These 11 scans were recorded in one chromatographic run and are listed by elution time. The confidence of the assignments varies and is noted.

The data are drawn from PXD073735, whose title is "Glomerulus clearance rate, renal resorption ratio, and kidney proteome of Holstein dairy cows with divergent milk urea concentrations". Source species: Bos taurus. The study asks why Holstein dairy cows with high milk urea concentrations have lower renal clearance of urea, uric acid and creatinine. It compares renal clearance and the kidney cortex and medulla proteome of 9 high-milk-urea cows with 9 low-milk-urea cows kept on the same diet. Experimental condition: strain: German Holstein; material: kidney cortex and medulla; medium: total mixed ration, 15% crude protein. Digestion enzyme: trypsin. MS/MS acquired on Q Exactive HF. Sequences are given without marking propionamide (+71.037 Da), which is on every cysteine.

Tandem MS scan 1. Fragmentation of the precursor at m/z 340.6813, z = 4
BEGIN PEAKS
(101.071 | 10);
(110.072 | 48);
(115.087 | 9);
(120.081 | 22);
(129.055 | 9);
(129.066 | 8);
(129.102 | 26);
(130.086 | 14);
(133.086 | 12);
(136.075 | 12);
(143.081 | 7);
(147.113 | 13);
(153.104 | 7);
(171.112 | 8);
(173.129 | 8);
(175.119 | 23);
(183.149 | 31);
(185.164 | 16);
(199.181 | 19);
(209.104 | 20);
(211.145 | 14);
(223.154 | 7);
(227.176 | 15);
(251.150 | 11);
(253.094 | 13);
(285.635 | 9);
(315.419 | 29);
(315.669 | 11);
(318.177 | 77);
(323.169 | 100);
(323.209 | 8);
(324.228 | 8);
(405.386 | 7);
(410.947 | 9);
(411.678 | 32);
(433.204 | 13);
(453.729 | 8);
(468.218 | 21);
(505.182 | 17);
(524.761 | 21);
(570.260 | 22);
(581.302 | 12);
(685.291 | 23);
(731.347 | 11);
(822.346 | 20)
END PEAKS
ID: TPILLHDHDE[+14.0157]R (confidence 90%)
Explained intensity: 47%; Cleavages seen: 10 of 10; Protein: N-acyl-aliphatic-L-amino acid amidohydrolase (ACY1, F1MR63)
Matched peaks:
  110.072 immonium H
  171.112 a2
  175.119 y1
  285.635 y4²⁺
  315.419 y10⁴⁺
  315.669 y10⁴⁺ iso1
  318.177 y2
  324.228 internal-PIL
  411.678 y6²⁺
  433.204 y3
  468.218 y7²⁺
  505.182 internal-HDHD
  524.761 y8²⁺
  570.260 y4
  581.302 y9²⁺
  685.291 y5
  822.346 y6

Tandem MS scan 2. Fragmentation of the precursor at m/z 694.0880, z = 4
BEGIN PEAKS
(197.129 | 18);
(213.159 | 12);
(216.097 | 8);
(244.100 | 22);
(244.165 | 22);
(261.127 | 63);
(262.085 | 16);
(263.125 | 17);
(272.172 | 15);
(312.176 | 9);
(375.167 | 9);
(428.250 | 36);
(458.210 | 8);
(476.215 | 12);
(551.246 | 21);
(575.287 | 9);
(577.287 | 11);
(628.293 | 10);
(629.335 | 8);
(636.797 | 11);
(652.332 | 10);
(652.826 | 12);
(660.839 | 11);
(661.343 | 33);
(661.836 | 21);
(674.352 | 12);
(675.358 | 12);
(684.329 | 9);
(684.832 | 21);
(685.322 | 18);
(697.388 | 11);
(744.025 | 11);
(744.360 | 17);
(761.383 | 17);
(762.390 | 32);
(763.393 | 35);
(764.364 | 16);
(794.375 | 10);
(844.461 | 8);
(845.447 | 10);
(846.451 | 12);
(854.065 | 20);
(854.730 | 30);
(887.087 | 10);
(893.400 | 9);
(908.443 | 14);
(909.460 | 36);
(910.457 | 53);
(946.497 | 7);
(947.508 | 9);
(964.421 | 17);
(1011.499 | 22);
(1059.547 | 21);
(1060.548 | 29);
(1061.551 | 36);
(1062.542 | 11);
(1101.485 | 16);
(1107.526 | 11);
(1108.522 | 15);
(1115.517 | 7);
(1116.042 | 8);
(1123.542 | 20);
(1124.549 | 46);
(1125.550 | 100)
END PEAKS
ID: IVSENPQKDSSPYLIHAEGSEENTK picked at isotope +1 (confidence 55%); alternatively something unlisted (confidence 45%)
Matched peaks:
  213.159 b2
  551.246 y10²⁺
  744.025 y20³⁺
  744.360 y20³⁺ iso1
  761.383 b21³⁺
  794.375 y14²⁺
  854.065 y23³⁺
  887.087 y24³⁺
  893.400 y8
  964.421 y9
  1011.499 b9
  1101.485 y10
  1115.517 y20²⁺

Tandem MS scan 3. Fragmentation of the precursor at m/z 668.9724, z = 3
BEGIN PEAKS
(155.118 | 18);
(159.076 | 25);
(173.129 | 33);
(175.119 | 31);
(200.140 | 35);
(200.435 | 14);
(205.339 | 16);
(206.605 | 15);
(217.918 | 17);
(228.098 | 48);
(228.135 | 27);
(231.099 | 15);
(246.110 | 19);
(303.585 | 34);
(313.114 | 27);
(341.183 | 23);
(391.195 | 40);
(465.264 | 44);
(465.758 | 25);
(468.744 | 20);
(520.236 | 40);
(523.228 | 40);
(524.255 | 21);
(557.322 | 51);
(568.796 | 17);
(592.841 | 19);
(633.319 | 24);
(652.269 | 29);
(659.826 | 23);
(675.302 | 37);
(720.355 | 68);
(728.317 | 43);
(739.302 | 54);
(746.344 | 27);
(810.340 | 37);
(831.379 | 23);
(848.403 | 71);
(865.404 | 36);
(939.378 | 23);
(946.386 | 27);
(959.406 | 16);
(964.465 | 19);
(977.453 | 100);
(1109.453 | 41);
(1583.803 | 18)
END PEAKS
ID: LQHELEDVTEASESM[+15.9949]NR picked at isotope +1 (confidence 99%)
Explained intensity: 25%; Cleavages seen: 8 of 16; Protein: Myosin heavy chain 14 (MYH14, A0AAA9S4Q7)
Matched peaks:
  175.119 y1
  523.228 y4
  524.255 b9-H2O²⁺
  652.269 y5
  675.302 y6-CH4SO
  739.302 y6
  746.344 y7-CH4SO
  810.340 y7
  865.404 b7
  939.378 y8
  964.465 b8

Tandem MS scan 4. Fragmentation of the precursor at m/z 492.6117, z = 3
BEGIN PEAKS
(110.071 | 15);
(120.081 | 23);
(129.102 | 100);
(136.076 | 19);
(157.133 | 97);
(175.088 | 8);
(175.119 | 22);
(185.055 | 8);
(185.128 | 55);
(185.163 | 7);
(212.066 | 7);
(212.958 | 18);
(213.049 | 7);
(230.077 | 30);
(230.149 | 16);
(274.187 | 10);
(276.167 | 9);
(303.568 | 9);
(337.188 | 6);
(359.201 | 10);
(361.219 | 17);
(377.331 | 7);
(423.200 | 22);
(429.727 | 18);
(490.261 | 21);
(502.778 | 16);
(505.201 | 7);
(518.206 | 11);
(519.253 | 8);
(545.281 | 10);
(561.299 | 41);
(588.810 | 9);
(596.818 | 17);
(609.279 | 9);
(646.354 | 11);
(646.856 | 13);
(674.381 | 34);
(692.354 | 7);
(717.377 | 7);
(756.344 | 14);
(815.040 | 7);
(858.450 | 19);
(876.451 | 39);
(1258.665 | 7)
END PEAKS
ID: ALVSTKW[+15.9949]LAESVR (confidence 90%)
Explained intensity: 54%; Cleavages seen: 10 of 12; Protein: Thiosulfate sulfurtransferase (TST, P00586)
Matched peaks:
  157.133 a2
  175.119 y1
  185.128 b2
  230.149 internal-TK
  274.187 y2
  361.219 y3
  429.727 y7-H2O²⁺
  490.261 y4
  502.778 y8²⁺
  519.253 internal-STKW[+15.9949]
  561.299 y5
  596.818 y10²⁺
  646.354 y11²⁺
  646.856 y11²⁺ iso1
  674.381 y6
  858.450 y7-H2O
  876.451 y7

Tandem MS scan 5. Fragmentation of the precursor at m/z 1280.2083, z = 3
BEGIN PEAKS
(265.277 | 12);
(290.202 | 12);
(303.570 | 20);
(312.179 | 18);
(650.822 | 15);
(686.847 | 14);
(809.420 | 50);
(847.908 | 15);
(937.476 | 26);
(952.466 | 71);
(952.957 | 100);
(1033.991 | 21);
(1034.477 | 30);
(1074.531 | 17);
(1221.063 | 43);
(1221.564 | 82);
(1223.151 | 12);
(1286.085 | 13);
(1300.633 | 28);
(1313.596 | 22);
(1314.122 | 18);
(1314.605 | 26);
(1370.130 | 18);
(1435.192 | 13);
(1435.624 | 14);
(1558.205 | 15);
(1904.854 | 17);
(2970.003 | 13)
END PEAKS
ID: DGPMCM[+15.9949]MDNQGGAPNYYPNSFSAPEHQPSALEHR picked at isotope +3 (confidence 30%); alternatively DGPMCMM[+15.9949]DNQGGAPNYYPNSFSAPEHQPSALEHR picked at isotope +3 (confidence 30%); alternatively DGPM[+15.9949]CMMDNQGGAPNYYPNSFSAPEHQPSALEHR picked at isotope +3 (confidence 25%)
Too few site-determining ions to place the modification firmly.
Protein: Catalase (CAT, P00432)
Matched peaks for the leading candidate:
  312.179 y2
  650.822 y11²⁺
  809.420 y7
  937.476 y8
  952.466 y17²⁺
  1033.991 y18²⁺
  1074.531 y9
  1221.063 y21²⁺
  1221.564 y21²⁺ iso1
  1300.633 y11
  1313.596 y24²⁺

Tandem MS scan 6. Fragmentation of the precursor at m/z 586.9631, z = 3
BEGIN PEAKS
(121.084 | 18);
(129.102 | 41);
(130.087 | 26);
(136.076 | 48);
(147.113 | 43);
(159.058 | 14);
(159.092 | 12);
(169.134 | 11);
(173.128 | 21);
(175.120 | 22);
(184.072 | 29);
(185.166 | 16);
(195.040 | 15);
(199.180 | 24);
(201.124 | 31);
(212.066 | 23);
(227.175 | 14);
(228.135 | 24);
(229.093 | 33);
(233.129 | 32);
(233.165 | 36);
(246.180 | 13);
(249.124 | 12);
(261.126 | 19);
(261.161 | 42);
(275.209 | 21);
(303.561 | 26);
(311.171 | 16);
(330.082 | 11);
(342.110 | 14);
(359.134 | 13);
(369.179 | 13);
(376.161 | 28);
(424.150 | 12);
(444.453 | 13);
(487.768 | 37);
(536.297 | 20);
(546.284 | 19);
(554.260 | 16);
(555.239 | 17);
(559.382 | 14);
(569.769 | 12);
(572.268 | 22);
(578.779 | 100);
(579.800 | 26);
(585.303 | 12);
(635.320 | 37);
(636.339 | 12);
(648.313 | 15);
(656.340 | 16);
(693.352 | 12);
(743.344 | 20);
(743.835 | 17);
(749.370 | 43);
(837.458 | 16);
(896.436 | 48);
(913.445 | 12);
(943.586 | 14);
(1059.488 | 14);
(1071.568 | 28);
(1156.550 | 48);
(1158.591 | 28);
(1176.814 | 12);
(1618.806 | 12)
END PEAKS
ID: NNFLLPYFTDEEKK picked at isotope +1 (confidence 99%)
Explained intensity: 40%; Cleavages seen: 9 of 13; Protein: Klotho (KL, E1BAI2)
Matched peaks:
  129.102 y1-H2O
  130.087 y1-NH3
  136.076 immonium Y
  147.113 y1
  212.066 b2-NH3
  229.093 b2
  275.209 y2
  359.134 b3-NH3
  376.161 b3
  569.769 y9-H2O²⁺
  578.779 y9²⁺
  585.303 b5-NH3
  635.320 y10²⁺
  648.313 y5
  749.370 y6
  896.436 y7
  1156.550 y9

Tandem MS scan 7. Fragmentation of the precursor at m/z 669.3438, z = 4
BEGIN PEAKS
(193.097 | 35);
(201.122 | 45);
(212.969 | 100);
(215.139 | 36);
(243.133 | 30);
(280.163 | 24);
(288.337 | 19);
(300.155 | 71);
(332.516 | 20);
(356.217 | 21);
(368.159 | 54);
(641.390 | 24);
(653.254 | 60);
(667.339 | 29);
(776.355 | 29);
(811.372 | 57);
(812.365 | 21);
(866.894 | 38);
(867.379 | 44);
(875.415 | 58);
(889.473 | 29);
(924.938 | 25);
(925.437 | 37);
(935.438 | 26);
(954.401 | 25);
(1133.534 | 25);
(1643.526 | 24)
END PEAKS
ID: AVELLADIVQNCSLEDSQIEKER picked at isotope +1 (confidence 90%)
Explained intensity: 39%; Cleavages seen: 7 of 22; Protein: Cytochrome b-c1 complex subunit 1, mitochondrial (UQCRC1, P31800)
Matched peaks:
  300.155 b3
  356.217 internal-ELL
  667.339 y11²⁺
  811.372 y13²⁺
  866.894 y14-NH3²⁺
  875.415 y14²⁺
  889.473 y7
  924.938 y15²⁺
  925.437 y15²⁺ iso1
  1133.534 y9

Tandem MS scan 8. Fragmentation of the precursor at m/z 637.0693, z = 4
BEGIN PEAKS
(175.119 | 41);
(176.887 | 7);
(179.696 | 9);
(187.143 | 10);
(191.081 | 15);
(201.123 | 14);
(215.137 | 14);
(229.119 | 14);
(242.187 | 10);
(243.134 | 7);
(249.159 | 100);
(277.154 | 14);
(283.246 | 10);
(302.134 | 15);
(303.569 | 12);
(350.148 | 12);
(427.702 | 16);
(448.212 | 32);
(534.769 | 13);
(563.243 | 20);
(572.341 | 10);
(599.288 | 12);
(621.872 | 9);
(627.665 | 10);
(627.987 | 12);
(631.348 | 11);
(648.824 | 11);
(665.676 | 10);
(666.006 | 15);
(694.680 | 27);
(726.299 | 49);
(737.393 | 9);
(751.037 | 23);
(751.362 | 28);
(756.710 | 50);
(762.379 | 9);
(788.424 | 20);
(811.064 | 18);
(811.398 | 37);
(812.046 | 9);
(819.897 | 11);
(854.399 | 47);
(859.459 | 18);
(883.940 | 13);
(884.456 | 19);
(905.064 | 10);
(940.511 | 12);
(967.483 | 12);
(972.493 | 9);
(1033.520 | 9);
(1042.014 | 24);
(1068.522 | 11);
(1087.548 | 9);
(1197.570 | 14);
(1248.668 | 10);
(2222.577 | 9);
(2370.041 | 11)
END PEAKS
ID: IYWSDLKDNIVETIKYDGTDR picked at isotope +1 (confidence 98%)
Explained intensity: 65%; Cleavages seen: 16 of 20; Protein: Low-density lipoprotein receptor-related protein 2 (LRP2, F1N6H1)
Matched peaks:
  175.119 y1
  187.143 internal-TI-CO
  201.123 internal-DL-CO
  215.137 internal-TI
  229.119 internal-DL
  242.187 internal-LK
  249.159 a2
  277.154 b2
  350.148 internal-YW
  427.702 y7²⁺
  448.212 y4
  534.769 y9²⁺
  563.243 y5
  599.288 y10²⁺
  648.824 y11²⁺
  665.676 y17³⁺
  666.006 y17³⁺ iso1
  694.680 y18³⁺
  726.299 y6
  756.710 y19³⁺
  762.379 y13²⁺
  811.064 y20³⁺
  811.398 y14-NH3²⁺
  819.897 y14²⁺
  854.399 y7
  883.940 y15²⁺
  967.483 y8
  1068.522 y9
  1197.570 y10

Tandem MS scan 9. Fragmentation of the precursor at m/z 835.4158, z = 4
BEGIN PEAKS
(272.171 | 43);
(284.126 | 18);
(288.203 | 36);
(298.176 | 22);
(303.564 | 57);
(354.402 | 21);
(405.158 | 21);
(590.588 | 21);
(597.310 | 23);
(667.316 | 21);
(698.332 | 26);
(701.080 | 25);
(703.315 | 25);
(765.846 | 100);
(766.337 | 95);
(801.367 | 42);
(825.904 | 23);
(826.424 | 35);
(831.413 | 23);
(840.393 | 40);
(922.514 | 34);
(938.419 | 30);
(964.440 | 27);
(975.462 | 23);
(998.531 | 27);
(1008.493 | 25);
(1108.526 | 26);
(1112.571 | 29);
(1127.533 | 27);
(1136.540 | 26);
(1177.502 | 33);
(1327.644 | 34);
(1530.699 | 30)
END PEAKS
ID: VDSVTGGSPLSIQFYLAAPQGACYGADHDLGR picked at isotope +2 (confidence 60%); alternatively something unlisted (confidence 40%)
Matched peaks:
  284.126 b3-H2O
  298.176 internal-SPL
  597.310 y5
  703.315 b8
  765.846 y14²⁺
  766.337 y7-NH3
  801.367 y15²⁺
  840.393 y8
  1177.502 y10
  1530.699 y14

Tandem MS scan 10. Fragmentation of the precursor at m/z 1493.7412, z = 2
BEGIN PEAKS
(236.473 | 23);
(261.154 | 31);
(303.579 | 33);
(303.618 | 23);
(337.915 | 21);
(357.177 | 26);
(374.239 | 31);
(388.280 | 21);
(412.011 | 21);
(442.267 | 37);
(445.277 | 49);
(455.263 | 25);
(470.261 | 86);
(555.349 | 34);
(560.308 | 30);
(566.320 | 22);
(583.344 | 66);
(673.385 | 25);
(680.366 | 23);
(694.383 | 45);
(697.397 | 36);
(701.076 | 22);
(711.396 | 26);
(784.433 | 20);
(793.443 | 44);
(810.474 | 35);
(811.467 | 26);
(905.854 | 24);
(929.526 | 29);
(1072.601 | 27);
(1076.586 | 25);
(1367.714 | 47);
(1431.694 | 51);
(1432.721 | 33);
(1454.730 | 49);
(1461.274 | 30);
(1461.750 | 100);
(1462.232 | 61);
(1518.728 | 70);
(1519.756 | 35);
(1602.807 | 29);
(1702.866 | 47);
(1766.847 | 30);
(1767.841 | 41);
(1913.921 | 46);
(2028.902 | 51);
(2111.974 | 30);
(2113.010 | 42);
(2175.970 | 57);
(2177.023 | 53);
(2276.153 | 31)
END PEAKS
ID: ILENIQVFDFTFSPEEM[+15.9949]KQLDALNK picked at isotope +1 (confidence 98%)
Explained intensity: 52%; Cleavages seen: 15 of 24; Protein: Aldo-keto reductase family 1 member A1 (AKR1A1, Q3ZCJ2)
Matched peaks:
  261.154 y2
  357.177 internal-LEN
  374.239 y3
  442.267 a4
  445.277 y4
  470.261 b4
  555.349 a5
  560.308 y5
  566.320 b5-NH3
  583.344 b5
  673.385 y6
  694.383 b6-NH3
  711.396 b6
  784.433 y7-NH3
  793.443 b7-NH3
  810.474 b7
  929.526 y8
  1076.586 y9
  1367.714 y12-CH4SO
  1431.694 y12
  1518.728 y13
  1702.866 y15-CH4SO
  1766.847 y15
  1767.841 y15 iso1
  1913.921 y16

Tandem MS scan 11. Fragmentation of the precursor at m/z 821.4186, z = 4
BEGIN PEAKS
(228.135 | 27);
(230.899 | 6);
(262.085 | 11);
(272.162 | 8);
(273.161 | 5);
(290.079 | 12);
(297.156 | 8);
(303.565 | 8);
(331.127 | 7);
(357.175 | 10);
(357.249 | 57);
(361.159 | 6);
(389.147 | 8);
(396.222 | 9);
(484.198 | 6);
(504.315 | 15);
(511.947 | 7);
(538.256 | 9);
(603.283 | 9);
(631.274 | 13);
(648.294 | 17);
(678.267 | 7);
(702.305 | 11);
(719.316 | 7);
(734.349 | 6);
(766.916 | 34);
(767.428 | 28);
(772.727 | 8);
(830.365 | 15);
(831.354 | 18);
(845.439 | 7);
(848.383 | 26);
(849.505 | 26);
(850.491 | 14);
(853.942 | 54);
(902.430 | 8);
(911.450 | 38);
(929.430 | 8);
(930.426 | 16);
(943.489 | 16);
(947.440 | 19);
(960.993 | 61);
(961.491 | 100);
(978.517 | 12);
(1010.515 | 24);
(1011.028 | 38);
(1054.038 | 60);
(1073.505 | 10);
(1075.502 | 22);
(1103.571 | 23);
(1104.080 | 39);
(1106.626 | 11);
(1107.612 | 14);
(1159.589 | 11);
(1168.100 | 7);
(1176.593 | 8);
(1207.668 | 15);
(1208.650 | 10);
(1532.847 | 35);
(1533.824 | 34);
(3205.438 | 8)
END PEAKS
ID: GLTDNFAEVQVSVVDCPDLTKEPFTFPIK picked at isotope +2 (confidence 99%)
Explained intensity: 72%; Cleavages seen: 16 of 28
Matched peaks:
  228.135 internal-VQ
  262.085 internal-DC-CO
  272.162 b3
  290.079 internal-DC
  357.175 internal-EVQ
  357.249 y3
  389.147 internal-VDC
  484.198 b5-NH3
  504.315 y4
  631.274 b6-NH3
  648.294 b6
  702.305 b7-NH3
  766.916 y13²⁺
  830.365 b8-H2O
  831.354 b8-NH3
  845.439 y14-NH3²⁺
  848.383 b8
  853.942 y14²⁺
  911.450 y15²⁺
  929.430 b9-H2O
  930.426 b9-NH3
  947.440 b9
  960.993 y16²⁺
  961.491 y8-NH3
  978.517 y8
  1010.515 y17²⁺
  1054.038 y18²⁺
  1075.502 b10
  1103.571 y19²⁺
  1104.080 y19²⁺ iso1
  1106.626 y9
  1207.668 y10
  1208.650 y21-NH3²⁺
  1532.847 y13